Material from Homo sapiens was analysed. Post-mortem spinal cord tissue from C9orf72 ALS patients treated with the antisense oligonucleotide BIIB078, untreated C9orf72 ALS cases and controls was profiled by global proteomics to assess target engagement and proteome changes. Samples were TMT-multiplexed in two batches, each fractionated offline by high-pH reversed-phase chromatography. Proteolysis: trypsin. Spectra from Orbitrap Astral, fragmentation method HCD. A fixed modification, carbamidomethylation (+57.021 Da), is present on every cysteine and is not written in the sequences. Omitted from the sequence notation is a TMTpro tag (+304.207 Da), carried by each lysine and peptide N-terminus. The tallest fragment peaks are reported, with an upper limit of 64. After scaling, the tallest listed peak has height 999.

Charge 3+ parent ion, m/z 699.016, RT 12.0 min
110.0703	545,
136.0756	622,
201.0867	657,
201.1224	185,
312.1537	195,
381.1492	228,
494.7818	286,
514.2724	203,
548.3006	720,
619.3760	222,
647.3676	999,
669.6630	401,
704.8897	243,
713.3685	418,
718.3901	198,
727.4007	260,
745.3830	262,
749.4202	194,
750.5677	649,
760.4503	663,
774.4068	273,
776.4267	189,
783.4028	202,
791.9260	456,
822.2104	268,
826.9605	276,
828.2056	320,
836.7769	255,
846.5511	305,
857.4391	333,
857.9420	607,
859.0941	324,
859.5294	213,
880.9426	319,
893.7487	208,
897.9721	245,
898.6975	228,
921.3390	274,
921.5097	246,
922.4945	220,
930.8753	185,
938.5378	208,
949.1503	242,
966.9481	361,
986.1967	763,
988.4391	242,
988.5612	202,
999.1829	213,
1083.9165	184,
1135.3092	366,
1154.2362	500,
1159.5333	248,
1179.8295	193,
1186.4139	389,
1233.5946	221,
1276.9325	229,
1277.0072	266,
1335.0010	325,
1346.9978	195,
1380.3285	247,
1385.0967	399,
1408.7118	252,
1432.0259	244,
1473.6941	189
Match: ENVLVETLNHEMYEA (99%)
Molecular formula: C85[13C]7H144N20[15N]2O31S; Calculated monoisotopic mass: 2094.0264 Da; Backbone bonds with an ion: 8 of 14; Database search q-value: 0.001; Organism: Homo sapiens; Stretches of unproven order: E1-N2, T7-H10, Y13-A15
Peak labels:
110.0703,immonium H
136.0756,immonium Y
201.0867,y2-H2O
381.1492,y6-H2O(2+)
548.3006,b2
619.3760,a3
647.3676,b3
718.3901,b10-H2O(2+)
727.4007,b10(2+)
760.4503,b4
783.4028,b11-NH3(2+)
791.9260,b11(2+)
857.4391,b12(2+)
857.9420,b12(2+) M+1
859.5294,b5
988.5612,b6